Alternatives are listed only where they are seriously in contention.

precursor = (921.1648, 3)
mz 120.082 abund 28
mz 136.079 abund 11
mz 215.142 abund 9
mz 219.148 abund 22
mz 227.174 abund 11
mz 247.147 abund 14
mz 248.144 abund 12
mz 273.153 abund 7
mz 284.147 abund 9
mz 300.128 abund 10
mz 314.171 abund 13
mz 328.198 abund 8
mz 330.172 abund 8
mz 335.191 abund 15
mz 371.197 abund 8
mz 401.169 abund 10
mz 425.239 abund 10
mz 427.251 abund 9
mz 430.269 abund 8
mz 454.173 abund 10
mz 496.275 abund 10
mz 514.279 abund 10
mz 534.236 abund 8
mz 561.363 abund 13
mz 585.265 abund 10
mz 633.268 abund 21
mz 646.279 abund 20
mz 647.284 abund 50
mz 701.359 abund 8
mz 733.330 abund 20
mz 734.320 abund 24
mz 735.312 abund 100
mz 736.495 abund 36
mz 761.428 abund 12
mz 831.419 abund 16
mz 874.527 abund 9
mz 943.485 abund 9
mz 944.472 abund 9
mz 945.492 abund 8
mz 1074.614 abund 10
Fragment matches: y3 +STK (335.191); y5 +LL (561.363); y7 +AE (761.428); y8 +I (874.527); b2 +FV (247.147); y4-H2O (430.269); b3-H2O (328.198); a2 (219.148); internal-VVD (314.171); internal-VVDG (371.197); imm. F (120.082)
Match: FVVDGDTTLIENGQVVSIIAELLSTK
Estimated probability: 0.60
Alternatives: other 0.40

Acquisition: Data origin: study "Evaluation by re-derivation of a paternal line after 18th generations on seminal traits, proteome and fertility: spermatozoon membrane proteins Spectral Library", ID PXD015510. Sampled organism(s): Oryctolagus cuniculus cuniculus. The study asks whether 18 generations of selection for daily growth in a paternal rabbit line changed seminal traits, seminal plasma and sperm proteome, and fertility, comparing two groups re-derived from vitrified embryos. This dataset is the spectral library for spermatozoon membrane proteins, built from a pool of all membrane samples. Protease used: trypsin. For these measurements the instrument was TripleTOF 5600.